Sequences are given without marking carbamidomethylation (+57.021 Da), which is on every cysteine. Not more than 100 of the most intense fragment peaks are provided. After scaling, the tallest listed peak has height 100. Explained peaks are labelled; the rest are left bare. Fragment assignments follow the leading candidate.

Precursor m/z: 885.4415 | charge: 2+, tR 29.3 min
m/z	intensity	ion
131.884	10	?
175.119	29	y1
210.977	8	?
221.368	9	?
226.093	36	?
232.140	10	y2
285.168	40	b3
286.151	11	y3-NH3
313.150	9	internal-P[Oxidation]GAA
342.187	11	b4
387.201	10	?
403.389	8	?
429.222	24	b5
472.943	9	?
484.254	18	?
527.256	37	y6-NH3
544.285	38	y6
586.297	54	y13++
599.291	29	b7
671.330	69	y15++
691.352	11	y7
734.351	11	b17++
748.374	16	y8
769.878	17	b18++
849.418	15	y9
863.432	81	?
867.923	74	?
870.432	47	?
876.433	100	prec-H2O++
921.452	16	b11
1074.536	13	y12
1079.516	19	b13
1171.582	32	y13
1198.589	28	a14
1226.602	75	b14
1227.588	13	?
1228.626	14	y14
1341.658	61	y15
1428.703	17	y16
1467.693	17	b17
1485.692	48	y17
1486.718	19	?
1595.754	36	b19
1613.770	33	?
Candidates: {"GARGSP[Oxidation]GPPGATGFP[Oxidation]GAAGR": 0.75, "none of these": 0.25}
Observed mass: 1768.868 Da

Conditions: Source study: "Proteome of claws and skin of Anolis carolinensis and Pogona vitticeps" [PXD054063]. Organisms in this study: Anolis carolinensis and Pogona vitticeps. Conditions of this sample: material: back skin. Digestion: trypsin. These are HCD spectra acquired on Orbitrap Exploris 480.